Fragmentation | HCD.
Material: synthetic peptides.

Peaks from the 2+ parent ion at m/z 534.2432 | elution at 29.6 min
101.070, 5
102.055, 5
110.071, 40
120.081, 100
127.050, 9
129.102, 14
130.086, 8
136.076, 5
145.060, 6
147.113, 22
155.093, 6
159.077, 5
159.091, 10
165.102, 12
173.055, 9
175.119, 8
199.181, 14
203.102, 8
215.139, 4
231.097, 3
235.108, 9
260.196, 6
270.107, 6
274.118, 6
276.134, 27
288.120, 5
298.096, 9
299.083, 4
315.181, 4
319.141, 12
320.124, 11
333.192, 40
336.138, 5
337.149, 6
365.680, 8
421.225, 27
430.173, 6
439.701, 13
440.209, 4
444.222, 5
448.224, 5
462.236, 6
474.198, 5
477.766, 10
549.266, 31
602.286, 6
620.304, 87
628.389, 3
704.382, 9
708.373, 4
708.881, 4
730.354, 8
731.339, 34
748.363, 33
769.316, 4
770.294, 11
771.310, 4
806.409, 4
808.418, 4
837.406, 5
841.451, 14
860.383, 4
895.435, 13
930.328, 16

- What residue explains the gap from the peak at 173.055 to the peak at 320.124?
  The match is phenylalanine (F): gap 147.069, residue mass 147.068.

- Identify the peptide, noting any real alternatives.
  GDFQASEWK
Posterior probability: 99%

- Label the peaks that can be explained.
  - 147.113: y1
- 333.192: y2
- 462.236: y3
- 549.266: y4
- 620.304: y5
- 748.363: y6
- 895.435: y7
- 448.224: y7++
- 173.055: b2
- 320.124: b3
- 129.102: y1-H2O
- 130.086: y1-NH3
- 315.181: y2-H2O
- 444.222: y3-H2O
- 730.354: y6-H2O
- 731.339: y6-NH3
- 365.680: y6-H2O++
- 439.701: y7-NH3++
- 430.173: b4-H2O
- 145.060: a2
- 159.077: int. AS
- 270.107: int. ASE-H2O
- 276.134: int. FQ
- 288.120: int. ASE
- 474.198: int. ASEW
- 101.070: imm Q
- 102.055: imm E
- 120.081: imm F
- 159.091: imm W